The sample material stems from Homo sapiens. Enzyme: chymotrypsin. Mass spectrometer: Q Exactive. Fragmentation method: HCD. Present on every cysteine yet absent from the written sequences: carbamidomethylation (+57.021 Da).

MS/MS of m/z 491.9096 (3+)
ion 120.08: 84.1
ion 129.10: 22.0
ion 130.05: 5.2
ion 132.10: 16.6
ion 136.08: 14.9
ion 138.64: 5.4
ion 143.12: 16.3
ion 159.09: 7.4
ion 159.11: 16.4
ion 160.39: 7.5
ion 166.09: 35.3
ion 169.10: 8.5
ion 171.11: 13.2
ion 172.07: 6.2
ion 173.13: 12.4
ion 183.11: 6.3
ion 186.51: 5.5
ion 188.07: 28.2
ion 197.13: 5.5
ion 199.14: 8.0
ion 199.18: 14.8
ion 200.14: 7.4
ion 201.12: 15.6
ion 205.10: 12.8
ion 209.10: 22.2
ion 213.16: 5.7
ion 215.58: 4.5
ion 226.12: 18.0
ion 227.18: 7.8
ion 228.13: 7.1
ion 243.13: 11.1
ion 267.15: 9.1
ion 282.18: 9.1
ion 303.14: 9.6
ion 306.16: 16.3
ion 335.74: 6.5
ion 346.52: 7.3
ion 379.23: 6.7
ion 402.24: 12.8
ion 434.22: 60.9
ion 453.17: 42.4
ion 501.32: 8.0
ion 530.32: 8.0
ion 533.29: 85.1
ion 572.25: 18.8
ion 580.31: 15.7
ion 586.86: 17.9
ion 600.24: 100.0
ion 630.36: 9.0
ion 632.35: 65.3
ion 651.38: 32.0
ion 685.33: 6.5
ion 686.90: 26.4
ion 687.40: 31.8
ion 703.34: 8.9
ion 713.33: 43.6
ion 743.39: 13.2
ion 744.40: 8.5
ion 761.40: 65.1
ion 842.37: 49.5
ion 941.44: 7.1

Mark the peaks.
306.16 y2 | 434.22 y3 | 533.29 y4 | 267.15 y4++ | 632.35 y5 | 761.40 y6 | 209.10 b2 | 453.17 b4 | 600.24 b5 | 713.33 b6 | 842.37 b7 | 941.44 b8 | 743.39 y6-H2O | 572.25 a5 | 685.33 a6 | 199.14 int VV | 200.14 int VQ-CO | 228.13 int VQ | 243.13 int LE | 120.08 immonium F

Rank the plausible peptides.
1. HAEDFLEVVQRM - 99%

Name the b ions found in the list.
b2, b4, b5, b6, b7 and b8.